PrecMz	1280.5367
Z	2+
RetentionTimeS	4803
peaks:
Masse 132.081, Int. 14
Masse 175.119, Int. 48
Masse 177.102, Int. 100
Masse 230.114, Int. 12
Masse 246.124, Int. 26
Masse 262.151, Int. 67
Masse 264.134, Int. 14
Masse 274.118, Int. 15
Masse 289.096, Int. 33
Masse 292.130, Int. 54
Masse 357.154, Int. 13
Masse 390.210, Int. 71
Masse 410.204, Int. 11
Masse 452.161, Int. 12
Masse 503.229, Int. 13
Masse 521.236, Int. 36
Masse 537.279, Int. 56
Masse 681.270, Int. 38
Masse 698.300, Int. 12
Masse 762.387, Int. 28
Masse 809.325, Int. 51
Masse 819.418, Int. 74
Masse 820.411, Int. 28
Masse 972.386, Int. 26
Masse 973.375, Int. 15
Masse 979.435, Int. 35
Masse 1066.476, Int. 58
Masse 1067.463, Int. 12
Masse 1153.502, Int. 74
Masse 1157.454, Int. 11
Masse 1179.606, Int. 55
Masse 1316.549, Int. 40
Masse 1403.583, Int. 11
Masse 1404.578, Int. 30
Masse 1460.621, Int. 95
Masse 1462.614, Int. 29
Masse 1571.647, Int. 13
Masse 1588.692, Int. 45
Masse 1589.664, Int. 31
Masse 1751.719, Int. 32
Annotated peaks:
- y1, 175.119
- y2, 262.151
- y3, 390.210
- y4, 537.279
- y6, 762.387
- y7, 819.418
- y8, 979.435
- y9, 1066.476
- y10, 1153.502
- y11, 1316.549
- y12, 1403.583
- y13, 1460.621
- y14, 1588.692
- y15, 1751.719
- b2, 292.130
- b4, 521.236
- b5, 681.270
- b6, 809.325
- b7, 972.386
- b9, 1157.454
- y14-17, 1571.647
- b2-18, 274.118
- b4-18, 503.229
- a1, 177.102
- a2, 264.134
- int TQ, 230.114
- int QC[Carbamidomethyl], 289.096
- int C[Carbamidomethyl]QY, 452.161
Peptide call: [Carbamidomethyl]-FSTQC[Carbamidomethyl]QYQGSYSSC[Carbamidomethyl]GPQFQSR
Confidence: 75%
Close rivals: another sequence or form (confidence 25%)
Observed mass: 2559.059 Da

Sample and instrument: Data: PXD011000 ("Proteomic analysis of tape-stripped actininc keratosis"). The origin of the sample is Homo sapiens. The enzyme used for digestion was trypsin. These are HCD spectra acquired on Q Exactive.